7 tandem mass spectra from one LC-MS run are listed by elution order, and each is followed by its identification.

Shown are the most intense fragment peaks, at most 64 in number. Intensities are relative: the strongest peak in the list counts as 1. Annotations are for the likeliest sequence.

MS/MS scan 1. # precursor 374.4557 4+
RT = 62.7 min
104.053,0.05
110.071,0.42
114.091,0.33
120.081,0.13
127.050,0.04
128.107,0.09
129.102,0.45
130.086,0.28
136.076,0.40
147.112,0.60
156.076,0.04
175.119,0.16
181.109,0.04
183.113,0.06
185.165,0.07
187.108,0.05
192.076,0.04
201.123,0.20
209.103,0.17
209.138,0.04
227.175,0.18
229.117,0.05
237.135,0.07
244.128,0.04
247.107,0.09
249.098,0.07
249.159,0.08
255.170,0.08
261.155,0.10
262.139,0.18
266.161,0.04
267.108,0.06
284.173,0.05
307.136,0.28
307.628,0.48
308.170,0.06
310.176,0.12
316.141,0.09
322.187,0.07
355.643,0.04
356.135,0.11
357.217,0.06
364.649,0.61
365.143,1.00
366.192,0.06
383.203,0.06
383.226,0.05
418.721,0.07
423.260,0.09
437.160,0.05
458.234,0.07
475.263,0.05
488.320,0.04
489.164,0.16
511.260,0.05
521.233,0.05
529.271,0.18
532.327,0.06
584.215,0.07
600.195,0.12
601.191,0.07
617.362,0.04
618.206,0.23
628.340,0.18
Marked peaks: 147.112 [y1]; 284.173 [y2]; 458.234 [y4]; 529.271 [y5]; 628.340 [y6]; 383.203 [y7 2+]; 418.721 [y8 2+]; 475.263 [y9 2+]; 255.170 [b2]; 383.226 [b3]; 129.102 [y1-H2O]; 130.086 [y1-NH3]; 266.161 [y2-H2O]; 511.260 [y5-H2O]; 114.091 [a1]; 227.175 [a2]; 308.170 [internal AHV]; 322.187 [internal LAH]; 110.071 [immonium H]; 136.076 [immonium Y]
Best hit: (ac)-VIQYLAHVASSHK [0.85]
Elemental formula: C68H107N19O19; Theoretical neutral mass: 1493.7991 Da; Intensity explained: 39%; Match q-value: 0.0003

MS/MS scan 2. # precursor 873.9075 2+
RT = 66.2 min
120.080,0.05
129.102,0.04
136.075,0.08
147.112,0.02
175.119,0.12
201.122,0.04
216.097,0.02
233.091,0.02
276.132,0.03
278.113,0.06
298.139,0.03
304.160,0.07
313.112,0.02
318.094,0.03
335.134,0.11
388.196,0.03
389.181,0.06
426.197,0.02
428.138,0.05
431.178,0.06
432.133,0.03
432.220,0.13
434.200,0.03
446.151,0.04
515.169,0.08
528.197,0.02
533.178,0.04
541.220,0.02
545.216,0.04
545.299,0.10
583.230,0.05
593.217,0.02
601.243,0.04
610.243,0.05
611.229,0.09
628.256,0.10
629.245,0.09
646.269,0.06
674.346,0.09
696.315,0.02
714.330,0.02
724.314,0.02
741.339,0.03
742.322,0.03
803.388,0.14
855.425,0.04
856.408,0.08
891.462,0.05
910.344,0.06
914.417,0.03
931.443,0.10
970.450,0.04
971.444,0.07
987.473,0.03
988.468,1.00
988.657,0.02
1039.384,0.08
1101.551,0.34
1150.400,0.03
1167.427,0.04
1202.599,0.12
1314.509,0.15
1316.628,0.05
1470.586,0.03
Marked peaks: 175.119 [y1]; 304.160 [y2]; 432.220 [y3]; 545.299 [y4]; 674.346 [y5]; 803.388 [y6]; 931.443 [y7]; 988.468 [y8]; 1101.551 [y9]; 1202.599 [y10]; 1316.628 [y11]; 201.122 [b2]; 431.178 [b4]; 545.216 [b5]; 646.269 [b6]; 914.417 [y7-NH3]; 970.450 [y8-H2O]; 971.444 [y8-NH3]; 298.139 [b3-H2O]; 528.197 [b5-NH3]; 628.256 [b6-H2O]; 629.245 [b6-NH3]; 741.339 [b7-H2O]; 742.322 [b7-NH3]; 216.097 [internal NT]; 318.094 [internal SDD]; 432.133 [internal SDDN]; 446.151 [internal DDNT]
Best hit: LSDDNTIGQEEIQQ(deam)R [0.95]
Elemental formula: C70H115N21O31; Theoretical neutral mass: 1745.8068 Da; Intensity explained: 65%; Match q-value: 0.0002; Protein: Spectrin alpha chain, non-erythrocytic 1 (Sptan1, P16546)

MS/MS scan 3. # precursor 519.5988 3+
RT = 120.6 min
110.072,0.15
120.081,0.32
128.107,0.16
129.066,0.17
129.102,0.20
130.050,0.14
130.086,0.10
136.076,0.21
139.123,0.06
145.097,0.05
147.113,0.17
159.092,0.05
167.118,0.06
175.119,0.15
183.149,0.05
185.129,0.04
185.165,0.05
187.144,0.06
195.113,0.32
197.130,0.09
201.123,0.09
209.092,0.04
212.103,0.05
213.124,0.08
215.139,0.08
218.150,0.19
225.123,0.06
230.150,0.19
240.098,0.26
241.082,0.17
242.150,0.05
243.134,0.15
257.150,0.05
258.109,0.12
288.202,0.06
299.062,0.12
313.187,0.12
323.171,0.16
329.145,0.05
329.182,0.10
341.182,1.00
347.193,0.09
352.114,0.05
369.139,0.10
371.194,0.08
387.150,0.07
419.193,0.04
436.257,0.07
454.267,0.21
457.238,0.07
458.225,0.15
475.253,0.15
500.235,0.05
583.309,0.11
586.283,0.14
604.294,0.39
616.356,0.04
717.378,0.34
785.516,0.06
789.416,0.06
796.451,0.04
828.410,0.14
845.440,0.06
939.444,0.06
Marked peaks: 147.113 [y1]; 218.150 [y2]; 347.193 [y3]; 475.253 [y4]; 604.294 [y5]; 717.378 [y6]; 845.440 [y7]; 213.124 [b2]; 341.182 [b3]; 454.267 [b4]; 583.309 [b5]; 129.102 [y1-H2O]; 130.086 [y1-NH3]; 201.123 [y2-NH3]; 329.182 [y3-H2O]; 457.238 [y4-H2O]; 458.225 [y4-NH3]; 586.283 [y5-H2O]; 828.410 [y7-NH3]; 195.113 [b2-H2O]; 323.171 [b3-H2O]; 436.257 [b4-H2O]; 128.107 [a1]; 185.129 [a2]; 313.187 [a3]; 215.139 [internal LE-CO]; 225.123 [internal LE-H2O]; 240.098 [internal EQ-H2O]; 242.150 [internal QL]; 243.134 [internal LE]; 258.109 [internal EQ]; 329.145 [internal QEA]; 369.139 [internal EEQ-H2O]; 371.194 [internal QLE]; 387.150 [internal EEQ]; 500.235 [internal QLEE]
Best hit: (ac)-IGQLEEQLEQEAK [0.85]
Elemental formula: C66H109N17O26; Theoretical neutral mass: 1555.7730 Da; Intensity explained: 68%; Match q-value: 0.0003; Protein: Myosin-10 (Myh10, Q61879)

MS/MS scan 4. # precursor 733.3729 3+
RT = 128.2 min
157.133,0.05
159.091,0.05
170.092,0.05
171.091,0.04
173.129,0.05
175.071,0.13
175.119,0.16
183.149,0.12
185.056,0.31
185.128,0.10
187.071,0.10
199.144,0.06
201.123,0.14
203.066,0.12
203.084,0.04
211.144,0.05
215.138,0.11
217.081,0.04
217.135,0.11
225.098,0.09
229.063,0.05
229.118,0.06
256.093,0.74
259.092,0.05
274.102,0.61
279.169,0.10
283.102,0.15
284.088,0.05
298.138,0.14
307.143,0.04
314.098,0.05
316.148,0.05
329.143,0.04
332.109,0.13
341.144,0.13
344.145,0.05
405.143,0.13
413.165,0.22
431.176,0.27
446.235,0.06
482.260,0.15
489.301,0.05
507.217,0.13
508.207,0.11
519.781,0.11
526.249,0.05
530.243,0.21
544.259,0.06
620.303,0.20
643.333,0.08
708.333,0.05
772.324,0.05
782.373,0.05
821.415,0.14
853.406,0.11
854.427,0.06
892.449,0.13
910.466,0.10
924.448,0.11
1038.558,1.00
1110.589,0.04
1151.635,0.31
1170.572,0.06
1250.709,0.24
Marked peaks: 489.301 [y5]; 1038.558 [y10]; 519.781 [y10 2+]; 1151.635 [y11]; 1250.709 [y12]; 203.066 [b2]; 274.102 [b3]; 405.143 [b4]; 201.123 [y2-NH3]; 185.056 [b2-H2O]; 256.093 [b3-H2O]; 175.071 [a2]; 157.133 [internal AL-CO]; 183.149 [internal IP-CO]; 185.128 [internal AL]; 199.144 [internal VV]; 203.084 [internal AM]; 211.144 [internal IP]; 217.081 [internal DT]; 225.098 [internal SH]; 229.118 [internal ID]; 298.138 [internal DTV-H2O]; 314.098 [internal DDT-H2O]; 316.148 [internal DTV]; 332.109 [internal DDT]; 344.145 [internal IDD]; 431.176 [internal DDTV]
Best hit: DSAMIDDTVVIPSHQ(deam)VSALAK [0.85]
Elemental formula: C94H156N24O34S; Theoretical neutral mass: 2197.0936 Da; Intensity explained: 60%; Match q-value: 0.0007; Protein: Ankyrin-2 (Ank2, Q8C8R3)

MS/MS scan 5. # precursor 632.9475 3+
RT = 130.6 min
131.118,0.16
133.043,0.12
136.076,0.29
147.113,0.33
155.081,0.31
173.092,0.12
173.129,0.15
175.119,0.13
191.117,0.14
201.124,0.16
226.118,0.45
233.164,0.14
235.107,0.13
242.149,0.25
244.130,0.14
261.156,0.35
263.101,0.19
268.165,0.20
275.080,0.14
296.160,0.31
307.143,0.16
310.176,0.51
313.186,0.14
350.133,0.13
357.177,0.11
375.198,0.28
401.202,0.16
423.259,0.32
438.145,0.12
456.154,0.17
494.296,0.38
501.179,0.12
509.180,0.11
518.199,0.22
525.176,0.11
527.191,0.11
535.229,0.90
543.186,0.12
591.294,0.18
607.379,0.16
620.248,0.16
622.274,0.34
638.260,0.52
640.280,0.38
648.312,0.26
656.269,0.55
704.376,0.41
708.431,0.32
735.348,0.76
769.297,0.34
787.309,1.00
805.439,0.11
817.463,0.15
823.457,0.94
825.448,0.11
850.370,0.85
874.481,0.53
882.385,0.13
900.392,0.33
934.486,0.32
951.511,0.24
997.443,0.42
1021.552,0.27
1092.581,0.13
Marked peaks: 147.113 [y1]; 261.156 [y2]; 375.198 [y3]; 535.229 [y4]; 648.312 [y5]; 735.348 [y6]; 850.370 [y7]; 997.443 [y8]; 456.154 [b3]; 543.186 [b4]; 656.269 [b5]; 787.309 [b6]; 900.392 [b7]; 244.130 [y2-NH3]; 518.199 [y4-NH3]; 438.145 [b3-H2O]; 525.176 [b4-H2O]; 638.260 [b5-H2O]; 769.297 [b6-H2O]; 882.385 [b7-H2O]; 173.129 [internal SL-CO]; 201.124 [internal SL]; 235.107 [internal FD-CO]; 263.101 [internal FD]; 275.080 [internal C(cam)N]; 350.133 [internal FDS]; 133.043 [immonium C(cam)]
Best hit: (ac)-M(ox)HESLMLFDSIC(cam)NNK [0.85]
Elemental formula: C79H125N21O27S3; Theoretical neutral mass: 1895.8216 Da; Intensity explained: 49%; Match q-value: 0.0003; Protein: Guanine nucleotide-binding protein G(o) subunit alpha (Gnao1, P18872)

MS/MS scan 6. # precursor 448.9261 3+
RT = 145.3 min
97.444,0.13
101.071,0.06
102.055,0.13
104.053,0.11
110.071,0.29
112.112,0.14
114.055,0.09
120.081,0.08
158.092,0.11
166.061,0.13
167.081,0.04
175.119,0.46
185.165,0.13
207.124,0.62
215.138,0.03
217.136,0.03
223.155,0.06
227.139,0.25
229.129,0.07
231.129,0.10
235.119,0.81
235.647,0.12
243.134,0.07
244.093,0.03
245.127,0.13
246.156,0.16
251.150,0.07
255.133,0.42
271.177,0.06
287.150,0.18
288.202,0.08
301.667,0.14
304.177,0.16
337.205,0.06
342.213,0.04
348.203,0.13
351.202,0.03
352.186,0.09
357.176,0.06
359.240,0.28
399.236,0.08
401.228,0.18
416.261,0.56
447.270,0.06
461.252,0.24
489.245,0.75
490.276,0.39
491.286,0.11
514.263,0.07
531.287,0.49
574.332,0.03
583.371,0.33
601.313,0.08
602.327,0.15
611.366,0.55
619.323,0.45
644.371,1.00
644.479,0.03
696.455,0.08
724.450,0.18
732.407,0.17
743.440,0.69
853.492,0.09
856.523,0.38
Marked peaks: 175.119 [y1]; 288.202 [y2]; 416.261 [y3]; 531.287 [y4]; 644.371 [y5]; 743.440 [y6]; 856.523 [y7]; 255.133 [b2]; 352.186 [b3]; 489.245 [b4]; 245.127 [b4 2+]; 602.327 [b5]; 301.667 [b5 2+]; 351.202 [b6 2+]; 158.092 [y1-NH3]; 271.177 [y2-NH3]; 399.236 [y3-NH3]; 514.263 [y4-NH3]; 112.112 [a1]; 227.139 [a2]; 461.252 [a4]; 574.332 [a5]; 207.124 [internal PH-CO]; 223.155 [internal HL-CO]; 235.119 [internal PH]; 244.093 [internal DQ]; 251.150 [internal HL]; 348.203 [internal PHL]; 357.176 [internal LDQ]; 447.270 [internal PHLV]; 101.071 [immonium Q]; 110.071 [immonium H]
Best hit: (+26)-LDPHLVLDQLR [0.90]
Theoretical neutral mass: 1343.7561 Da; Intensity explained: 64%; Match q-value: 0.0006

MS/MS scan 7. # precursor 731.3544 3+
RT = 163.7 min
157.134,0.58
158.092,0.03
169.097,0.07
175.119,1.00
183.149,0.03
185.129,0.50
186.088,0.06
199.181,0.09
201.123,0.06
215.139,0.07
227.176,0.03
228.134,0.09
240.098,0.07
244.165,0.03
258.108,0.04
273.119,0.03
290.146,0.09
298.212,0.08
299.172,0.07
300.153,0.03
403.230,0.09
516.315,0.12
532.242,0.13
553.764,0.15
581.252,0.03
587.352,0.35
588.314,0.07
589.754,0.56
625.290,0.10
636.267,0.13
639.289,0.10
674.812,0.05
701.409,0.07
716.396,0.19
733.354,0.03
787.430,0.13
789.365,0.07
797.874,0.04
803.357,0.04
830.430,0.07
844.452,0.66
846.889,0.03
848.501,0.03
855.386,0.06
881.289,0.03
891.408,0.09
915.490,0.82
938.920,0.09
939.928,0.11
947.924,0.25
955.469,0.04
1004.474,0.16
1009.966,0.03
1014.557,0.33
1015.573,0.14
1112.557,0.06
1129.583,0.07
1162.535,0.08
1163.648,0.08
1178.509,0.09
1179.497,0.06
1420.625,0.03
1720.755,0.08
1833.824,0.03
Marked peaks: 175.119 [y1]; 290.146 [y2]; 403.230 [y3]; 516.315 [y4]; 587.352 [y5]; 716.396 [y6]; 787.430 [y7]; 844.452 [y8]; 915.490 [y9]; 1014.557 [y10]; 1129.583 [y11]; 855.386 [y16 2+]; 947.924 [y18 2+]; 1004.474 [y19 2+]; 185.129 [b2]; 298.212 [b3]; 636.267 [b6]; 1178.509 [b11]; 158.092 [y1-NH3]; 273.119 [y2-NH3]; 1112.557 [y11-NH3]; 938.920 [y18-H2O 2+]; 157.134 [a2]; 186.088 [internal NA]; 199.181 [internal LI-CO]; 227.176 [internal LI]; 228.134 [internal IN]; 240.098 [internal GAE-H2O]; 258.108 [internal GAE]; 299.172 [internal INA]
Best hit: ALINADELANDVAGAEALLDR, carrying a calcium ion in place of two protons (+37.947 Da) at an undetermined site [0.90]
Protein: Spectrin alpha chain, non-erythrocytic 1 (Sptan1, P16546)

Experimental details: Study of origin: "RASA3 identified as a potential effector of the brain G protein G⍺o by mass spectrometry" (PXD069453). The analysed material came from Mus musculus. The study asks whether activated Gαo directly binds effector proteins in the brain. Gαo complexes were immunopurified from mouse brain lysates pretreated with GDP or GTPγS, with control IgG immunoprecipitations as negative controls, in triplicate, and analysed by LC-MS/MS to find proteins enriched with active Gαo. Whole brain lysate pretreated with GDP or GTPγS; anti-Gαo or control IgG crosslinked-bead IP; short SDS-PAGE gel plug, in-gel trypsin digestion; nanoACQUITY UPLC C18, Q Exactive Plus DDA HCD. The sample: material: whole brain lysate immunoprecipitate; treatment: anti-Gαo IP, GTPγS; dose: 100 µM nucleotide; extract: gel plug in-gel tryptic digest. For digestion, trypsin was used. Instrument and fragmentation method: Q Exactive Plus, HCD.